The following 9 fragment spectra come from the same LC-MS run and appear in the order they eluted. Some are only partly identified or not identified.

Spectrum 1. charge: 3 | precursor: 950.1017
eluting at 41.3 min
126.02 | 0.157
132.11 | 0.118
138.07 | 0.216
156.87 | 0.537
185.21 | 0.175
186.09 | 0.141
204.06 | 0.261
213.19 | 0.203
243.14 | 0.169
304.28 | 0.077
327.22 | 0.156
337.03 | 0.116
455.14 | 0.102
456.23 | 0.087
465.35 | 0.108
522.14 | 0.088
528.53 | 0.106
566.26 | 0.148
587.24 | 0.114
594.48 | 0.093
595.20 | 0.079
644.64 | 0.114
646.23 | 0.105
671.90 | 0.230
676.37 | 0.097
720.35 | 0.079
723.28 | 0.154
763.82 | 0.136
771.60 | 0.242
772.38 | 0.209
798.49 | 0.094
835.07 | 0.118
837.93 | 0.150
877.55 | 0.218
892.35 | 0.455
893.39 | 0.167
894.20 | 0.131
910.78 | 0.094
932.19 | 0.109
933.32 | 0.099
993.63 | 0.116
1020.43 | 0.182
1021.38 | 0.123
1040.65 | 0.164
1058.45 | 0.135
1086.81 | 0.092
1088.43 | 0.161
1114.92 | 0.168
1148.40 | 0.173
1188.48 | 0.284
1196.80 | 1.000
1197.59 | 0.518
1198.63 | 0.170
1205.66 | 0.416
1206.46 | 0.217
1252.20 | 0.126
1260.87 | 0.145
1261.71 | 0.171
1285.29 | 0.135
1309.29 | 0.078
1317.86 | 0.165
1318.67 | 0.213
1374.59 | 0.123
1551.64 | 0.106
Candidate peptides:
1) VLNQPSEGRECEAEVGQQGDSSLEER as its M+2 isotope	95%
Peaks accounted for: y22 2+ 1196.80 | y1-H2O 156.87 | y8 892.35 | y11 1205.66 | y11-NH3 1188.48 | b12 2+ 671.90 | y11 M+1 1206.46 | b2 213.19 | y9 1020.43 | a2 185.21 | y10 1148.40 | y8 M+1 893.39 | y24 2+ 1317.86 | b3 327.22 | y23 2+ 1260.87 | y25 2+ 1374.59 | y9 M+1 1021.38 | b4 455.14 | y6 720.35 | y2 304.28

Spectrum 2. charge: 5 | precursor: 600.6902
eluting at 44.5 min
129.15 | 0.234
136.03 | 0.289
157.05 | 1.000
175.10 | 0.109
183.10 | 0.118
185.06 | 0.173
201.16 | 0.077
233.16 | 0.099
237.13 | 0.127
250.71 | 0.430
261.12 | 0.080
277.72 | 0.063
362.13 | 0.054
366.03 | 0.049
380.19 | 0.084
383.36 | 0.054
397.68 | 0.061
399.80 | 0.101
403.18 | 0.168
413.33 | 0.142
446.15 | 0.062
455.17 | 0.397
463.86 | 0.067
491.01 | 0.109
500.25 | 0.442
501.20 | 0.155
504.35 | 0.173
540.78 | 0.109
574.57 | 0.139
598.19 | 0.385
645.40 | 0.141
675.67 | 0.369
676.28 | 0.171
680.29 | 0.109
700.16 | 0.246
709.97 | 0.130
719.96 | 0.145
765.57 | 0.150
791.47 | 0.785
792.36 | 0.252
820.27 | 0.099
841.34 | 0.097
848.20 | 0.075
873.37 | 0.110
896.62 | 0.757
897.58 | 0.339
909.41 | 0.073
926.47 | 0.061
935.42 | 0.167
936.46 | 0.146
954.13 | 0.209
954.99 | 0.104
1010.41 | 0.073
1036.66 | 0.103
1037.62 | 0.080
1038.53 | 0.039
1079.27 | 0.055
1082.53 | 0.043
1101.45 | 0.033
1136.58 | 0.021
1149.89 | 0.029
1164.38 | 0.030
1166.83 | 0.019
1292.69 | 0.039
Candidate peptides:
1) ALQS(ph)PEHHIDPIYEDRVYQKPPMR	65%
2) something else	35%
Peaks accounted for: a2 or y1-H2O 157.05 | y12 2+ or b13 2+ 791.47 | y14 2+ or y21 3+ 896.62 | y4 500.25 | y4 2+ 250.71 | y14 3+ 598.19 | immonium Y 136.03 | y15 2+ 954.13 | b2 185.06 | y3 403.18 | y4 M+1 501.20 | y18 3+ 765.57 | y17 3+ 719.96 | y10 2+ 645.40 | b12 2+ or y11 2+ 709.97 | b8 2+ 491.01 | y1 175.10 | y13 2+ 848.20 | y16 2+ 1010.41 | y17 2+ 1079.27

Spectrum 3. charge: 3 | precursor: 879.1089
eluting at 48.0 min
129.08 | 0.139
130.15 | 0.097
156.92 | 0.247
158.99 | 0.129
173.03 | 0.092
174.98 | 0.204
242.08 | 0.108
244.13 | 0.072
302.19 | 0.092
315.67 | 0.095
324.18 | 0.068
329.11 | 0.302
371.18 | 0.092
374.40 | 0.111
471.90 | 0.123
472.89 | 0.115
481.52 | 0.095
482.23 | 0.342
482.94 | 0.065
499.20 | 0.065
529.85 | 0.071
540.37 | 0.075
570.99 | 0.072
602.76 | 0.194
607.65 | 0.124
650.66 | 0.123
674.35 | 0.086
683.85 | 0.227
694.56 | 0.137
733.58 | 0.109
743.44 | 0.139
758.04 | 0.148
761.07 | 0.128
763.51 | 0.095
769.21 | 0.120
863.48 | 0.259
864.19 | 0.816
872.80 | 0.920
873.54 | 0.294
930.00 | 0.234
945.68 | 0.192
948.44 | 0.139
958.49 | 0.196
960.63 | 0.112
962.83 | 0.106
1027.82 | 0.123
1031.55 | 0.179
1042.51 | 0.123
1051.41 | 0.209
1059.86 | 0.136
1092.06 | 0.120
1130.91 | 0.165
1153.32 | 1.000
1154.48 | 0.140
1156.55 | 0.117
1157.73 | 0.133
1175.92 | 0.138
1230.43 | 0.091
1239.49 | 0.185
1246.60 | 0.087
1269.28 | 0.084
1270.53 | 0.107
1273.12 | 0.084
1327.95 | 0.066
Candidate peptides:
1) TARPFGIQSPGTSQIEQSPMMGRR as its M+3 isotope	95%
Peaks accounted for: y8 2+ 482.23 | b3 329.11 | y1 174.98 | b9 958.49 | y10 2+ 602.76 | y17 2+ 945.68 | b7 743.44 | y13 2+ 761.07 | b12 2+ 607.65 | b13 2+ 650.66 | y6 2+ 374.40 | b6 2+ 315.67 | y3-NH3 371.18 | b2 173.03 | y22 2+ 1230.43

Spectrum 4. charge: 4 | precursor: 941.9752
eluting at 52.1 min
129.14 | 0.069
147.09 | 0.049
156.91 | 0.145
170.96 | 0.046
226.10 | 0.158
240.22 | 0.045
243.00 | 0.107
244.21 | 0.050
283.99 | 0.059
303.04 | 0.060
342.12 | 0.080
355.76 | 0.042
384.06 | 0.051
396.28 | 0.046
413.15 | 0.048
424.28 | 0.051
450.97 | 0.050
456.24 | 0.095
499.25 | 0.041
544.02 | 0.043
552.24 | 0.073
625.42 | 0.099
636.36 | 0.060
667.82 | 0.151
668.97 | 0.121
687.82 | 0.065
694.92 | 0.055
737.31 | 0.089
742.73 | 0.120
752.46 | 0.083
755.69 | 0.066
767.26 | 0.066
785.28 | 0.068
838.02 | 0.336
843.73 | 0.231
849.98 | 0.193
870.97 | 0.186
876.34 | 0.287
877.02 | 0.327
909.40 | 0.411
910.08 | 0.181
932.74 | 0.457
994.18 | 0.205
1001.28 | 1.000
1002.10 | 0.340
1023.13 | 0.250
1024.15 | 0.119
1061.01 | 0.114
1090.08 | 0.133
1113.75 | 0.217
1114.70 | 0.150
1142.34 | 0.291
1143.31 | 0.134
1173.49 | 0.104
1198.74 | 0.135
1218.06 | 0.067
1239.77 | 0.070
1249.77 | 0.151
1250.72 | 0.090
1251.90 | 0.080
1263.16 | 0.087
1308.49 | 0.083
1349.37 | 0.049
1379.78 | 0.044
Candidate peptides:
1) GSPGSIQGTPCPGTQLGPQPAASPSQLPADQSPHTLRK as its M+1 isotope	85%
2) something else	15%
Peaks accounted for: y19 2+ 1001.28 | y15 2+ 838.02 | y22 2+ 1142.34 | y21 2+ 1113.75 | y29 3+ 994.18 | y19 3+ 667.82 | y11 1249.77 | y23 2+ 1198.74 | y21 3+ 742.73 | y11 2+ 625.42 | y11 M+1 1250.72 | y24 2+ 1263.16 | y1-H2O 129.14 | b9 785.28 | b9-H2O 767.26 | y5-H2O 636.36 | y2 303.04 | y1 147.09 | b6 499.25

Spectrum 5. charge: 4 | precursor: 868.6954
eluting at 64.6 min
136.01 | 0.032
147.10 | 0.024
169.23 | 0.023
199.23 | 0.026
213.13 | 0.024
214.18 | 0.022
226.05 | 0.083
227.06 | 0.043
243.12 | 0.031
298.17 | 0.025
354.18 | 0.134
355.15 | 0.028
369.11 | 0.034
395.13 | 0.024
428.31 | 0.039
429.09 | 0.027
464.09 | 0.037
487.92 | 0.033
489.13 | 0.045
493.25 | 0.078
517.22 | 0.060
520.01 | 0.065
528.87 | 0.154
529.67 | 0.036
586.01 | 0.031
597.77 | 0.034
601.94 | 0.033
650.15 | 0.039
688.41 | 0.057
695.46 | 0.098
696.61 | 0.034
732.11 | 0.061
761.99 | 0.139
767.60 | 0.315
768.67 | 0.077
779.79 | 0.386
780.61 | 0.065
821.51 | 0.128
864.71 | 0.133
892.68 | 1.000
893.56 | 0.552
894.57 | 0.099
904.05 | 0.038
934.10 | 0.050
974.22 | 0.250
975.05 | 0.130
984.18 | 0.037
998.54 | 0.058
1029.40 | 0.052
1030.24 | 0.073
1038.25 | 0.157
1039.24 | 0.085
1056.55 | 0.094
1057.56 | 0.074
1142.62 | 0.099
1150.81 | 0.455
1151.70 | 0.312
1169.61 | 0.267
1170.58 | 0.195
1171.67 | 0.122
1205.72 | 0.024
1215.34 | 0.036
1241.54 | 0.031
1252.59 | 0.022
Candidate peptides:
1) SFREPAPAEALPQQYPEPAPAALCGPPPRAPSR as its M+3 isotope	99%
Peaks accounted for: y18 2+ 892.68 | y22 2+ or y11 1150.81 | y16 2+ 779.79 | y22 3+ 767.60 | b11 1169.61 | y19 2+ 974.22 | b11 M+1 1170.58 | y20 2+ 1038.25 | b10 2+ 528.87 | b14 2+ 761.99 | y14 2+ 695.46 | b10 1056.55 | b9 2+ 493.25 | b10 M+1 1057.56 | b6 688.41 | immonium Y 136.01

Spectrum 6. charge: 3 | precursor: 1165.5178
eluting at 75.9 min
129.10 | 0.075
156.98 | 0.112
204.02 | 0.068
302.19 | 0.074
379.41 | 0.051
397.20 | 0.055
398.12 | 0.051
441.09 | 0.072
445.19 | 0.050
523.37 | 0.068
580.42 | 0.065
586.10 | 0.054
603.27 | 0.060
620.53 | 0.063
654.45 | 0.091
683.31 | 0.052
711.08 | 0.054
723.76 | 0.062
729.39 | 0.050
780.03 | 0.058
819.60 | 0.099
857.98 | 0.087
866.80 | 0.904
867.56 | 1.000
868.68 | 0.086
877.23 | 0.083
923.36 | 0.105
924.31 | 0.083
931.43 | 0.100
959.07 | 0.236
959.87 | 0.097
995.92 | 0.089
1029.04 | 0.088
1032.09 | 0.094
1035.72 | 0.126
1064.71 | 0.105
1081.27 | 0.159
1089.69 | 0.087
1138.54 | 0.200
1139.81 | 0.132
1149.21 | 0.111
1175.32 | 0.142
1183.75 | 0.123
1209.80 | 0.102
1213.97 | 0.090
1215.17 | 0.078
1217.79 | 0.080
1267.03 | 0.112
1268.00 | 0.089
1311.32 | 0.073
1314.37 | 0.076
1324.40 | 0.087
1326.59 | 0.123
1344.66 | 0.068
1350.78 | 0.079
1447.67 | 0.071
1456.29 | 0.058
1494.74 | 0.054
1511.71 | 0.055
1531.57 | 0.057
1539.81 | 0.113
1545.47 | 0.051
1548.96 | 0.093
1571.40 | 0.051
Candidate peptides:
1) AGASEGEDEDDAADEDALPPYSELELSRGELSR as its M+1 isotope	90%
Peaks accounted for: y15 2+ 866.80 | y17 2+ 959.07 | y20 2+ 1138.54 | y19 2+ 1081.27 | y28 2+ 1539.81 | y1-H2O 156.98 | y23 2+ 1267.03 | y16 2+ 923.36 | y22 2+ 1209.80 | y24 2+ 1324.40 | b2 129.10 | y10 2+ 580.42 | a6 445.19

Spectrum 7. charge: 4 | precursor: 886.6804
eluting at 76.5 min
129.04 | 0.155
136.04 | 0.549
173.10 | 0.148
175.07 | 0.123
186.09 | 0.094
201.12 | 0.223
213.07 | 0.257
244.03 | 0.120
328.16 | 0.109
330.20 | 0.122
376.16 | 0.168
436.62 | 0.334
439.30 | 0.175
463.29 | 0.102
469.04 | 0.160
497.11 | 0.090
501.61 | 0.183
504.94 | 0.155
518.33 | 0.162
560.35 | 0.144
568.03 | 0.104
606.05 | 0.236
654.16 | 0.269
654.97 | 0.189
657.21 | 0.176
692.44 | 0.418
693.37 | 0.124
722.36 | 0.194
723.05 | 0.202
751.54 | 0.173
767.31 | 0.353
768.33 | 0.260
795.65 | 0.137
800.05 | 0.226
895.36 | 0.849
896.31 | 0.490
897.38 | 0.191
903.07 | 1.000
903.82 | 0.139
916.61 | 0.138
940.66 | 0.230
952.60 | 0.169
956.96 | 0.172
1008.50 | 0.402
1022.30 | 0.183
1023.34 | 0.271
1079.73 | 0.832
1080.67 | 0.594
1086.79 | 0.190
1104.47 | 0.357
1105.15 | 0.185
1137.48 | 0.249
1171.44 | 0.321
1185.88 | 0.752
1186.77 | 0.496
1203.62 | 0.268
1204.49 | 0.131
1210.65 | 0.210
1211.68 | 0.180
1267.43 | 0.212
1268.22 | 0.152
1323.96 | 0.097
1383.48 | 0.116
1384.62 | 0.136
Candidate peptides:
1) GLDQALKEGGKLPPPPPPSYDPDYIQCPYCQR as its M+1 isotope	70%
2) something else	30%
Peaks accounted for: b9-NH3 895.36 | b21 2+ 1079.73 | b23 2+ 1185.88 | immonium Y 136.04 | b9-NH3 M+1 896.31 | b12 2+ 606.05 | b19 2+ 940.66 | b16 2+ 800.05 | b24 2+ 1267.43 | b12 1210.65 | y29 3+ 1086.79 | b20 2+ 1022.30 | b12 M+1 1211.68 | b15 2+ 751.54 | y1 175.07 | b25 2+ 1323.96

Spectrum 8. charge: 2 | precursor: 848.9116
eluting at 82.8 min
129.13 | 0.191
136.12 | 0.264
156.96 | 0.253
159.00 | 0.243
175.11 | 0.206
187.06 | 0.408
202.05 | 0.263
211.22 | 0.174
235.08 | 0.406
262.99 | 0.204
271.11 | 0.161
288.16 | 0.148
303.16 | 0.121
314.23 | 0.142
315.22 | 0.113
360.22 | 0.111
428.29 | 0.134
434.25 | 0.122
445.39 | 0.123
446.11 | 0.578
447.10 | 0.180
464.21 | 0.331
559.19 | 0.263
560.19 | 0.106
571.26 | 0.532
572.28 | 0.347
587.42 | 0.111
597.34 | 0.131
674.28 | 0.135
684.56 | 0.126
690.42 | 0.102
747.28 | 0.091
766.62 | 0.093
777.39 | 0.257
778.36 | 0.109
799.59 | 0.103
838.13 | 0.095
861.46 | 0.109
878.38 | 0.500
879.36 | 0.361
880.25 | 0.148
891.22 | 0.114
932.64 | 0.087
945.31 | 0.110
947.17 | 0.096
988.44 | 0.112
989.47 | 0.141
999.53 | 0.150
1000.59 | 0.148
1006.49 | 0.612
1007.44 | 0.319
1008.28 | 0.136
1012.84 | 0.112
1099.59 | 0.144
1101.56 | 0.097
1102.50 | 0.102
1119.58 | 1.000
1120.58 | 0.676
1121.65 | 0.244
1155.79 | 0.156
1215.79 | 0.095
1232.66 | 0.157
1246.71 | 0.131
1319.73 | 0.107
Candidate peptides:
1) DFNSIIQTCSGNIQR as its M+1 isotope	99%
Peaks accounted for: y10 1119.58 | y10 M+1 1120.58 | y9 1006.49 | b4-H2O 446.11 | y8 878.38 | a2 235.08 | y8 M+1 879.36 | b4 464.21 | y9 M+1 1007.44 | b5-H2O 559.19 | y7 777.39 | y1 175.11 | b2 262.99 | y11 1232.66 | y9-NH3 989.47 | y6 674.28 | y2 303.16 | y9-H2O 988.44 | b3-NH3 360.22 | y5 587.42 | y7 M+1 778.36 | y12 1319.73 | b6 690.42 | y10-NH3 1102.50 | y10-H2O 1101.56

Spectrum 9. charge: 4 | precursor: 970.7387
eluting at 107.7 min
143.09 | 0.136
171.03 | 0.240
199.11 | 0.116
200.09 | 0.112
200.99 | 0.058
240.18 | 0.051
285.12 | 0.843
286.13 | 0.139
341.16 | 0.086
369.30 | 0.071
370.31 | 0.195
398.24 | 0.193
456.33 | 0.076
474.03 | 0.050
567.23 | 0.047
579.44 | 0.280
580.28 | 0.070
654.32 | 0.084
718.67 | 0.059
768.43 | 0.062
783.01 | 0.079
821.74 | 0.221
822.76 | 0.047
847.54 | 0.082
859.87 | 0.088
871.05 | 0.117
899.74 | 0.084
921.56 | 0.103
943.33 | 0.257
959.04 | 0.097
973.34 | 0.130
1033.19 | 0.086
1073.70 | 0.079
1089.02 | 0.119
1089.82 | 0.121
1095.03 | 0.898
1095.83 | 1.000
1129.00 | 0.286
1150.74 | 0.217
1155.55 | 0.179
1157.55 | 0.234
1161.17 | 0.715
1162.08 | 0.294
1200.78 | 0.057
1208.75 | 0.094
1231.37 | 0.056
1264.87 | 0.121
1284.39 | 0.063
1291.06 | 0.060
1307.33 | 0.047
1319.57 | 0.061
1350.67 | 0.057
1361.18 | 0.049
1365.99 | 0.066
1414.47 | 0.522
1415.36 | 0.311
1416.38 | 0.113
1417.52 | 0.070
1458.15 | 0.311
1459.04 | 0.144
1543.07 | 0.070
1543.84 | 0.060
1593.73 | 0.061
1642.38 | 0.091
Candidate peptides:
1) GINLPTPTGLSPSDLDAFVRFDFPYPNVEEAQKDK as its M+2 isotope	98%
Peaks accounted for: y29 3+ 1095.03 | b3 285.12 | y31 3+ 1161.17 | y24 2+ 1414.47 | y25 2+ 1458.15 | y10 2+ or b6-NH3 579.44 | y24 3+ 943.33 | b2 171.03 | y10 1157.55 | y19 2+ 1150.74 | a4 370.31 | b4 398.24 | a2 or b3 2+ 143.09 | y21 2+ 1264.87 | y7 847.54 | y13 2+ 783.01 | y27 2+ 1543.07 | y23 2+ 1365.99 | y28 2+ 1593.73 | b14 1350.67 | b23 2+ 1231.37 | b25 2+ 1361.18

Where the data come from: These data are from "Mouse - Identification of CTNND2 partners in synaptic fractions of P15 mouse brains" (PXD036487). This sample is of Mus musculus origin. Experimental condition: strain: Swiss; material: brain synaptic membrane fraction; time: postnatal day 15. The proteins had been digested by trypsin. Run on Orbitrap Fusion, fragmented with HCD. The fragment scans are low resolution (about ±0.5 m/z).